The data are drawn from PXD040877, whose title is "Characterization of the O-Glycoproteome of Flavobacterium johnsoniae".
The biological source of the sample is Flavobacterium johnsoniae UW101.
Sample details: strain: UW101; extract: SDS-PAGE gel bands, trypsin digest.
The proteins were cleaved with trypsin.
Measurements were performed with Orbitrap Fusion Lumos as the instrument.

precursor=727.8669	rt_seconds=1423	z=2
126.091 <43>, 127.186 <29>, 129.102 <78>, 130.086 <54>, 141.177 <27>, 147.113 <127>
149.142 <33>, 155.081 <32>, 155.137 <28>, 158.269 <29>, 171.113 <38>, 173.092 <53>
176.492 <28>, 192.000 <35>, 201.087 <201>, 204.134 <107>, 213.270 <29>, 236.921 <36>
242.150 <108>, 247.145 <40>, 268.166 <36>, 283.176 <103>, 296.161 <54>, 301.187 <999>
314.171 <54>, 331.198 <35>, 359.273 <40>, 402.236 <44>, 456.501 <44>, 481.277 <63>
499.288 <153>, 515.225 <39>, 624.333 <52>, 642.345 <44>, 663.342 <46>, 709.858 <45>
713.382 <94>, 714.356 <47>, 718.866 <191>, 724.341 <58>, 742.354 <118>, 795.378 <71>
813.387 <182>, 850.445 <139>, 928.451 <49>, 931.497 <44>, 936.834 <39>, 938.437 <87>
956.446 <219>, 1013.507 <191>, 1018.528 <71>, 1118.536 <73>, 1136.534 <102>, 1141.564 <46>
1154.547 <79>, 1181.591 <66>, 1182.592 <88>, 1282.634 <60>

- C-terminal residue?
  Lysine, K.

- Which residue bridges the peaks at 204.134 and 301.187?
  Gap of 97.053 observed, consistent with residue mass 97.053 for proline (P).

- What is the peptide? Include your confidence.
  EALQYHAE(+14.02)PTPGK [90%]

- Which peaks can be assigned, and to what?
  y1 (147.113) | y2 (204.134) | y3 (301.187) | y4 (402.236) | y5 (499.288) | y6 (642.345) | y7 (713.382) | y8 (850.445) | y9 (1013.507) | y10 (1141.564) | y12++ (663.342) | b2 (201.087) | b3 (314.171) | b6 (742.354) | b7 (813.387) | b8 (956.446) | b10 (1154.547) | y1-H2O (129.102) | y1-NH3 (130.086) | y3-H2O (283.176) | y5-H2O (481.277) | y6-H2O (624.333) | b3-H2O (296.161) | b6-H2O (724.341) | b7-H2O (795.378) | b8-H2O (938.437) | b10-H2O (1136.534) | a2 (173.092) | a6 (714.356) | a8 (928.451) | precursor-H2O++ (718.866) | internal-PG (155.081) | internal-LQ (242.150) | internal-YHAE(+14.02) (515.225)

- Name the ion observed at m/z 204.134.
  At m/z 204.134 the ion is y2, which denotes the last 2 residues (GK), charge 1+.

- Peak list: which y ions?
  y1, y2, y3, y4, y5, y6, y7, y8, y9, y10 and y12.